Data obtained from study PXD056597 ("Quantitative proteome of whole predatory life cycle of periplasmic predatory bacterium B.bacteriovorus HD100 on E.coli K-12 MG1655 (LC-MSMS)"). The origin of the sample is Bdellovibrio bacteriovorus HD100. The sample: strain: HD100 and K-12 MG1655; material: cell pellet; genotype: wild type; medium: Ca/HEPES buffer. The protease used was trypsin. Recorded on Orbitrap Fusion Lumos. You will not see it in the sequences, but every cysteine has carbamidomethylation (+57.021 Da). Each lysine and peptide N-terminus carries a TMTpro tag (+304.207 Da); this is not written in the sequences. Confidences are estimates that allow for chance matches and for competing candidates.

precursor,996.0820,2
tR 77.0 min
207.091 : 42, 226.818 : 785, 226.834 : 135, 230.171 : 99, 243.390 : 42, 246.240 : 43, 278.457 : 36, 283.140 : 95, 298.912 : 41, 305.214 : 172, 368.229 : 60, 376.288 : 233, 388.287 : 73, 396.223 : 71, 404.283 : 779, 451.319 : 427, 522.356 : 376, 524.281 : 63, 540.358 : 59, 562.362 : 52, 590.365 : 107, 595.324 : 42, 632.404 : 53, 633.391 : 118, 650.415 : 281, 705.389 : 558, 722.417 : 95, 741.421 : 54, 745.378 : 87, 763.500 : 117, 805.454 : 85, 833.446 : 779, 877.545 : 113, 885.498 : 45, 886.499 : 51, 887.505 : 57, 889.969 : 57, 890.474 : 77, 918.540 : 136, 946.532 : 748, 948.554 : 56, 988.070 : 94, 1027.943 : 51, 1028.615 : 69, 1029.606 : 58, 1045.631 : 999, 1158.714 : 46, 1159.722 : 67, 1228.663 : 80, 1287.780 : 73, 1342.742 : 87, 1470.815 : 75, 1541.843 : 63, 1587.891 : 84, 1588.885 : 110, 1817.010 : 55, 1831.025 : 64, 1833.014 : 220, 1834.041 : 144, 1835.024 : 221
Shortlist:
1. VWDQIPANIQAK (0.99)
Error: -0.1 ppm
Bonds covered: 10 of 11
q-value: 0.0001
Protein's organism: Bdellovibrio bacteriovorus
Annotation: 283.14 (internal PAN), 305.21 (tag ion), 376.29 (a(1)), 396.22 (internal IPAN), 404.28 (b(1)), 451.32 (y(1)), 522.36 (y(2)), 524.28 (internal PANIQ), 562.36 (a(2)), 590.37 (b(2)), 632.40 (y(3)-H2O), 633.39 (y(3)-NH3), 650.42 (y(3)), 705.39 (b(3)), 763.50 (y(4)), 805.45 (a(4)), 833.45 (b(4)), 877.55 (y(5)), 918.54 (a(5)), 946.53 (b(5)), 1045.63 (y(7)), 1158.71 (y(8)), 1228.66 (b(8)), 1587.89 (y(11)), 1588.89 (y(11) isotope)